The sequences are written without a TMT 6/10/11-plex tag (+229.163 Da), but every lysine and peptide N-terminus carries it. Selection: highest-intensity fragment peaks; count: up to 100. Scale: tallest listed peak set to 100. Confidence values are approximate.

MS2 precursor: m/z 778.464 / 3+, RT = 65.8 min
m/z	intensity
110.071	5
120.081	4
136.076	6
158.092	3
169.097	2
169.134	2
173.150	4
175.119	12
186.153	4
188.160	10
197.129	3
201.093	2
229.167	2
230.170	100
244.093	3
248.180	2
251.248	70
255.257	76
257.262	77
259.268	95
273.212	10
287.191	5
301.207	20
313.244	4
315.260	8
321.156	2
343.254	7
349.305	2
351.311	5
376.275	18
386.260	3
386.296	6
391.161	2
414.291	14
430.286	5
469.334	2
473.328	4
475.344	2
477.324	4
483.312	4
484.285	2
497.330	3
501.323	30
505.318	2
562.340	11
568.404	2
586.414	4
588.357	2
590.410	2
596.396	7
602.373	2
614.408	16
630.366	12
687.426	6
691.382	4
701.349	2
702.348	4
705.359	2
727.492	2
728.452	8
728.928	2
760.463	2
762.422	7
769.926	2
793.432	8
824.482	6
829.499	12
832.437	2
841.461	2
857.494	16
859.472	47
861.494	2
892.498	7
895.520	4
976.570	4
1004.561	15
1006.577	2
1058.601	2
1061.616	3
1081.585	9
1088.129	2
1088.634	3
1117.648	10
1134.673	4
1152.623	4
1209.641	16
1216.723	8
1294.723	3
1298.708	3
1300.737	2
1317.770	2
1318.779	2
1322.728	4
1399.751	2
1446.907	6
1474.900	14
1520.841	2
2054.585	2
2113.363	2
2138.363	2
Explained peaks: y1 (376.275) | y2 (505.318) | y3 (562.340) | y4 (691.382) | y5 (762.422) | y6 (859.472) | y7 (1216.723) | b1 (301.207) | b2 (414.291) | b3 (501.323) | b4 (614.408) | b5 (728.452) | b6 (857.494) | b7 (1004.561) | b8 (1117.648) | b9 (1474.900) | y6-H2O (841.461) | b3-H2O (483.312) | b4-H2O (596.396) | a1 (273.212) | a2 (386.296) | a3 (473.328) | a4 (586.414) | a6 (829.499) | a7 (976.570) | a9 (1446.907) | internal NEF (391.161) | internal LKP (568.404) | imm(F) (120.081) | intact tag (230.170)
Candidates:
1. ALSINEFLKPAEGEK (prob. 99%)
Mods: only the fixed ones
Intensity explained: 42%
Bond coverage: 14 of 14
From protein: Hyaluronan/mRNA-binding protein domain-containing protein (KIW84_046335, A0A9D5AT22)
Neutral mass: 2332.370 Da
Residues the ladder does not order: none

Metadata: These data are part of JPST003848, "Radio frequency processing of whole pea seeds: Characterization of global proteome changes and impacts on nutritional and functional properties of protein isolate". The sample was sourced from Lathyrus oleraceus subsp. oleraceus. Sample conditions: material: seed protein isolate. Digestion of the proteins employed trypsin. The instrument was Q Exactive.